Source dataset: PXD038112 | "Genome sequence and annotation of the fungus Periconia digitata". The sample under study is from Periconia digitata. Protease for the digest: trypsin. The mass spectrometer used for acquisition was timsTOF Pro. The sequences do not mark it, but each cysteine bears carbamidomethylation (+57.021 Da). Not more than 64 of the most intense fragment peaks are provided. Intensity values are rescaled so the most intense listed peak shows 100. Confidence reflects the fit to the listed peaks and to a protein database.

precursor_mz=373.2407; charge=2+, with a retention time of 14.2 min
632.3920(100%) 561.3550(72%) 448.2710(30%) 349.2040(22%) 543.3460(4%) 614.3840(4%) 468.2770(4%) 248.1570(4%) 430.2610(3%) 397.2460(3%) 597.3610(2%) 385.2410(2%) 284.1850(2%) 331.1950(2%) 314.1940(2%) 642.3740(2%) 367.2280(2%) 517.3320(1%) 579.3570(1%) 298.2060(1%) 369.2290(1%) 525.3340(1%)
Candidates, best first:
- LAIVTTK, 99%
Modifications: none
Theoretical neutral mass: 744.4745 Da
Precursor error: -10.3 ppm
Protein match: Superoxide dismutase (PDIGIT_LOCUS9213, A0A9W4UK25)
Location: 177-183
Organism: Periconia digitata
Measured neutral mass: 744.467 Da
Ions assigned:
248.1570 → y2
298.2060 → b3
331.1950 → y3-H2O
349.2040 → y3
385.2410 → internal AIVT
430.2610 → y4-H2O
448.2710 → y4
543.3460 → y5-H2O
561.3550 → y5
614.3840 → y6-H2O
632.3920 → y6